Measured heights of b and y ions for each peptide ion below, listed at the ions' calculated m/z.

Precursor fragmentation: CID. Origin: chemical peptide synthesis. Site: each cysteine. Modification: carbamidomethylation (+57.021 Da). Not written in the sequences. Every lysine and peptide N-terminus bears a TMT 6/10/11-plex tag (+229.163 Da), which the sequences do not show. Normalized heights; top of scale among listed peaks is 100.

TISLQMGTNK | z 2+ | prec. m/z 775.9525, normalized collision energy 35
(331.218 26.32) "b1"
(376.276 73.68) "y1"
(444.302 31.57) "b2"
(490.319 31.57) "y2"
(531.334 52.64) "b3"
(554.305 5.26) "y8++"
(591.366 21.06) "y3"
(610.847 10.53) "y9++"
(644.418 100.00) "b4"
(648.388 84.23) "y4"
(903.517 36.84) "b6"
(907.487 36.84) "y6"
(960.539 10.53) "b7"
(1020.571 42.11) "y7"
(1061.586 15.78) "b8"
(1107.603 36.84) "y8"
(1175.629 42.11) "b9"
(1220.687 15.78) "y9"

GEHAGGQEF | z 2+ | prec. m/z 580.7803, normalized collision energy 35
(312.669 2.00) "b4++"
(341.180 2.00) "b5++"
(369.690 4.00) "b6++"
(416.234 4.00) "b2"
(433.720 37.99) "b7++"
(480.209 1.00) "y4"
(498.241 100.00) "b8++"
(537.230 2.00) "y5"
(553.293 15.00) "b3"
(608.267 3.00) "y6"
(624.330 13.00) "b4"
(681.352 7.00) "b5"
(738.373 6.00) "b6"
(745.326 2.00) "y7"
(866.432 5.00) "b7"

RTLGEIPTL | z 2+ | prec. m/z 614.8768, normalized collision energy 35
(233.150 8.00) "y2"
(329.216 3.00) "b4++"
(330.202 50.00) "y3"
(386.271 3.00) "b1"
(393.737 75.00) "b5++"
(443.286 7.00) "y4"
(450.279 38.99) "b6++"
(487.319 1.00) "b2"
(498.806 46.00) "b7++"
(549.329 32.01) "b8++"
(572.329 1.00) "y5"
(600.403 2.00) "b3"
(657.424 4.00) "b4"
(742.435 2.00) "y7"
(786.467 74.02) "b5"
(899.551 100.00) "b6"
(1097.652 2.00) "b8"

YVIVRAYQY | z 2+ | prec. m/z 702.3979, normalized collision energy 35
(310.140 2.00) "y2"
(393.234 37.01) "b1"
(400.208 1.00) "y6++"
(430.781 27.00) "b5++"
(466.300 9.00) "b6++"
(473.203 2.00) "y3"
(492.302 33.01) "b2"
(506.285 3.00) "y8++"
(544.240 1.00) "y4"
(547.832 27.00) "b7++"
(605.386 47.00) "b3"
(611.861 100.00) "b8++"
(704.454 4.00) "b4"
(799.410 20.00) "y6"
(860.556 3.00) "b5"
(912.494 43.99) "y7"
(931.593 2.00) "b6"
(1011.562 60.99) "y8"
(1094.656 8.00) "b7"
(1222.715 2.00) "b8"